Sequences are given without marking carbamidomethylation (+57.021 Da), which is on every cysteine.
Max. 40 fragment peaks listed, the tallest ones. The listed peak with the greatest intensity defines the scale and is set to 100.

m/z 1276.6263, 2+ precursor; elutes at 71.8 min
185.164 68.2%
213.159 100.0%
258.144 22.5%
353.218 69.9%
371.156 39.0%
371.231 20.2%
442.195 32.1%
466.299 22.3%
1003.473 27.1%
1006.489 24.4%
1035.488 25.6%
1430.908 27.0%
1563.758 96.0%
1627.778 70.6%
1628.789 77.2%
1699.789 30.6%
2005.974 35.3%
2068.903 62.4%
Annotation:
* 185.164 = a_2
* 213.159 = b_2
* 371.156 = PSAD internal
* 442.195 = PSADA internal
* 466.299 = b_5-H2O
* 1006.489 = y_9
* 1563.758 = y_14-CH4SO
* 1627.778 = y_14
* 1628.789 = y_14 iso1
Putative IDs: {"VIISAPSADAPMFVM(ox)GVNHTSYTK": "45%", "VIISAPSADAPM(ox)FVMGVNHTSYTK": "15%"}
These differ only in where the modification sits.

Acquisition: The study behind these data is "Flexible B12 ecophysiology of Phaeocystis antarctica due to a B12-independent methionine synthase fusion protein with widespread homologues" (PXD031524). The biological source of the sample is Phaeocystis antarctica. Protease used: trypsin. MS used: Q Exactive.